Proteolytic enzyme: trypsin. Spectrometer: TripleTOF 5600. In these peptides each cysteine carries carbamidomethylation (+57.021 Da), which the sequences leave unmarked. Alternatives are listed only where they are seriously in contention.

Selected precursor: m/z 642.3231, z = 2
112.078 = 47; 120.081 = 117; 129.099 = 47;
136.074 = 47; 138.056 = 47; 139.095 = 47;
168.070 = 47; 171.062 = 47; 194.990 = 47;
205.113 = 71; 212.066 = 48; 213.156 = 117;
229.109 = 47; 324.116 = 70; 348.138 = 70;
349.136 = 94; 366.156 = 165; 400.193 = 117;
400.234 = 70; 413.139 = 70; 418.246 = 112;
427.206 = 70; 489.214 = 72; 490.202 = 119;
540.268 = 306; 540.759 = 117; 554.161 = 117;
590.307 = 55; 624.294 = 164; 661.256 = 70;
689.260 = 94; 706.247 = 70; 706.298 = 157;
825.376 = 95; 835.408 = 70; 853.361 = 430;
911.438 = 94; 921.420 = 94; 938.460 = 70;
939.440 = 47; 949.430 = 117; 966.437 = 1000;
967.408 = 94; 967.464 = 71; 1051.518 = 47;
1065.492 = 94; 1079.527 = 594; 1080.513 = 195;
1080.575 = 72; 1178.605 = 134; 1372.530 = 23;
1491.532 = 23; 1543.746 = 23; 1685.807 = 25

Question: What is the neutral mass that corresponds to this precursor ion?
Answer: From (m/z − 1.00728) × 2 we get 1282.632 Da.

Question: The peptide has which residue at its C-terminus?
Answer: Serine, written S.

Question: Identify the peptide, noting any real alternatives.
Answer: NNHPNEFLLVS (near certain)

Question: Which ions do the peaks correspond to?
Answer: b3 +NNH = 366.16 | b6 +PNE = 706.30 | b7 +F = 853.36 | b8 +L = 966.44 | b9 +L = 1079.53 | b9^2+ = 540.27 | b10 +V = 1178.61 | b2-NH3 = 212.07 | b3-H2O = 348.14 | b6-NH3 = 689.26 | b8-NH3 = 949.43 | imm F = 120.08

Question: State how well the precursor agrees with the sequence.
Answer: The error is +0.8 ppm, given a calculated m/z of 642.3226.

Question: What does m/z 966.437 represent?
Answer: Assignment for m/z 966.437: b8, i.e. the first 8 residues (NNHPNEFL), charge 1+.